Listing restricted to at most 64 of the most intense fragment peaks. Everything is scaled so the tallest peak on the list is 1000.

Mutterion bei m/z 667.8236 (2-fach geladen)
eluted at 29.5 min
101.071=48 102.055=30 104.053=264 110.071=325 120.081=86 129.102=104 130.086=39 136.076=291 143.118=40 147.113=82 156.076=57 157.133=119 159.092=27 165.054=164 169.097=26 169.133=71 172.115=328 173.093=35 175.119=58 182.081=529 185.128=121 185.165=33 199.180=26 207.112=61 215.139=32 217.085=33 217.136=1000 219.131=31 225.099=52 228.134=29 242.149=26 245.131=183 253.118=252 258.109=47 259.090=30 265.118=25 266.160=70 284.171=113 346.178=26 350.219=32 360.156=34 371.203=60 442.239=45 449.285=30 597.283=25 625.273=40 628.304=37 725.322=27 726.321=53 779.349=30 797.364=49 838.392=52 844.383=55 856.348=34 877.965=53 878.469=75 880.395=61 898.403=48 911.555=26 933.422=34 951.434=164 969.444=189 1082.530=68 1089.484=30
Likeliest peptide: IMNEHTATALAY - high
Chemical formula: C58H91N15O19S
Theoretical neutral mass: 1333.6336 Da
Precursor mass error: -0.7 ppm
Share of listed intensity explained: 62%
Protein: Heat shock protein 70 (PCOR1329_LOCUS77662, A0ABN9XKM0)
Protein positions: 174-185
Peptide ends: one end was not made by the enzyme
Identified fragments:
101.071=48 [unknown] 102.055=30 [imm(E)] 104.053=264 [imm(M)] 110.071=325 [imm(H)] 120.081=86 [unknown] 129.102=104 [unknown] 130.086=39 [unknown] 136.076=291 [imm(Y)] 143.118=40 [unknown] 147.113=82 [unknown] 156.076=57 [unknown] 157.133=119 [internal-AL-CO] 159.092=27 [unknown] 165.054=164 [unknown] 169.097=26 [unknown] 169.133=71 [unknown] 172.115=328 [unknown] 173.093=35 [internal-TA] 175.119=58 [unknown] 182.081=529 [y1] 185.128=121 [internal-AL] 185.165=33 [unknown] 199.180=26 [unknown] 207.112=61 [unknown] 215.139=32 [unknown] 217.085=33 [unknown] 217.136=1000 [a2] 219.131=31 [unknown] 225.099=52 [unknown] 228.134=29 [unknown] 242.149=26 [unknown] 245.131=183 [b2] 253.118=252 [y2] 258.109=47 [unknown] 259.090=30 [unknown] 265.118=25 [unknown] 266.160=70 [unknown] 284.171=113 [unknown] 346.178=26 [unknown] 350.219=32 [unknown] 360.156=34 [unknown] 371.203=60 [unknown] 442.239=45 [unknown] 449.285=30 [unknown] 597.283=25 [a5] 625.273=40 [b5] 628.304=37 [unknown] 725.322=27 [unknown] 726.321=53 [b6] 779.349=30 [b7-H2O] 797.364=49 [b7] 838.392=52 [unknown] 844.383=55 [unknown] 856.348=34 [unknown] 877.965=53 [unknown] 878.469=75 [unknown] 880.395=61 [b8-H2O] 898.403=48 [b8] 911.555=26 [unknown] 933.422=34 [unknown] 951.434=164 [b9-H2O] 969.444=189 [b9] 1082.530=68 [b10] 1089.484=30 [unknown]

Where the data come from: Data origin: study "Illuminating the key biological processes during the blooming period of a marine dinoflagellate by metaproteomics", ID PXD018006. Species of origin: Prorocentrum donghaiense. Experimental condition: material: cells (field phytoplankton); setting: coastal sea, dinoflagellate bloom area; extract: tryptic peptides, high-pH reversed-phase fraction. Digested with trypsin. Instrument used: Q Exactive HF. Fragmentation used: HCD.